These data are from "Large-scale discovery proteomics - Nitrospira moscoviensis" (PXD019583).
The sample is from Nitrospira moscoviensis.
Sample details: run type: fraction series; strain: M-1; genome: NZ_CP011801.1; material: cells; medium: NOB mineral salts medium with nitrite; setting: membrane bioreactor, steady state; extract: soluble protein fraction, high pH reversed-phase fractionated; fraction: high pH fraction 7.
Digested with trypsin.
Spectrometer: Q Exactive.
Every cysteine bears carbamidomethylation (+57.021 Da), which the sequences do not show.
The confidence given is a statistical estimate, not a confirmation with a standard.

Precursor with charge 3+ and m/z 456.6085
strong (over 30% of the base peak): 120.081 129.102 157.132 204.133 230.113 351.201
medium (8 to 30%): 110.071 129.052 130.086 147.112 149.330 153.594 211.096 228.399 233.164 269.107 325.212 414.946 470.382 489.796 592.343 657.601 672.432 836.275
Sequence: LAIRPGQPLAFGK
Certainty: 90%
Precursor error: -3.5 ppm
Explained intensity: 48%
Cleavages seen: 4 of 12
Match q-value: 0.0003
From protein: Molybdopterin molybdenumtransferase (moeA, A0A0K2GGH8)
Taxon: Nitrospira moscoviensis
Peak assignments:
| m/z | ion |
|---|---|
| 120.081 | imm. F |
| 129.102 | y_1-H2O |
| 130.086 | y_1-NH3 |
| 147.112 | y_1 |
| 157.132 | a_2 |
| 204.133 | y_2 |
| 351.201 | y_3 |
| 592.343 | y_11 2+ |